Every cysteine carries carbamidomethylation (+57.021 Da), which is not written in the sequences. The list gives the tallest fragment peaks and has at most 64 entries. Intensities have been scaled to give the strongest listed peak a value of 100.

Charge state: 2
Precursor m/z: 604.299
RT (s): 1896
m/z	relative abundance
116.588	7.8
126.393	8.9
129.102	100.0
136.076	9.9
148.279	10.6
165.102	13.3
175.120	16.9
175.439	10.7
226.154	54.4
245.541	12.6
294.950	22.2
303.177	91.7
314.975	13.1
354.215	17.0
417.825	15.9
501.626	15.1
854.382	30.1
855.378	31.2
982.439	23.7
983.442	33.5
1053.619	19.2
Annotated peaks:
175.12 y1
303.18 y2
854.38 y6
982.44 y7
226.15 b2
354.22 b3
136.08 imm Y
855.38 y6 isotope
Best candidate: PKQYSWDQR
Match probability: 99%
Modifications: none; Chemical formula: C54H78N16O16; Matched intensity: 49%; Bond coverage: 4 of 8; Protein match: Protein XRP2 (RP2, O75695); Position in protein: 24-32; Taxon: Homo sapiens; Residues whose order the peaks leave open: P1-K2, Y4-D7

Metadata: Sampled organism(s): Homo sapiens. Digestion was done with trypsin. The spectra were recorded with HCD fragmentation.